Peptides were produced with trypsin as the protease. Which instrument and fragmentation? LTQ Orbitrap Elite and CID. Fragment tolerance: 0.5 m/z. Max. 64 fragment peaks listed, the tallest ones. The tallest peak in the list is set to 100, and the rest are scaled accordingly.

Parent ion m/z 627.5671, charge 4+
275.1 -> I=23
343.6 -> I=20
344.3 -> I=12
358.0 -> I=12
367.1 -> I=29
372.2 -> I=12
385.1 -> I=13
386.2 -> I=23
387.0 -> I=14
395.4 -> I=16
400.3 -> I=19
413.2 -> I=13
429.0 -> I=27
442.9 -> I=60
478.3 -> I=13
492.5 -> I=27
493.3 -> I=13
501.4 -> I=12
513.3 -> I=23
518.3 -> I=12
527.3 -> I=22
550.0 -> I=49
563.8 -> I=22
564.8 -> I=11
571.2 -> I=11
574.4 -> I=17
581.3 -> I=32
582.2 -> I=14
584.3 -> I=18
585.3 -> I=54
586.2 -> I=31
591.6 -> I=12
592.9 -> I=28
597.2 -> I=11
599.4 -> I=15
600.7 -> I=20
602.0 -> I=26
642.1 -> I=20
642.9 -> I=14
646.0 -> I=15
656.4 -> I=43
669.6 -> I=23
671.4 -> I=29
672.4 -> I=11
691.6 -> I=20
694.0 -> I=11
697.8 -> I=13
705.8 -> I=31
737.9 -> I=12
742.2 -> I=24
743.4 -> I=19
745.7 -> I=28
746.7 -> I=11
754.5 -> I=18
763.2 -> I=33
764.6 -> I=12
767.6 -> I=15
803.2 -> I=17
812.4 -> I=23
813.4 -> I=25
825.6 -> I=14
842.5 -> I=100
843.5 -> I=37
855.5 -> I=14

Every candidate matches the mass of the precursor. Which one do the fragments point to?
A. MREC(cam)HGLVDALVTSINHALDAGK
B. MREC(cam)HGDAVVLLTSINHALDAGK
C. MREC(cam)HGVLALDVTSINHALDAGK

Choice A, MREC(cam)HGLVDALVTSINHALDAGK. In terms of matched b and y ions, the counts are 22 for A, 12 for B and 17 for C.

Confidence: high, 99%
Marked peaks: 442.9: b7++ | 585.3: b10++ | 550.0: b9++ | 763.2: y15++ | 705.8: y14++ | 275.1: y3 | 812.4: y16++ | 563.8: y11++ | 691.6: b12++ | 642.1: b11++ | 574.4: y6 | 825.6: y8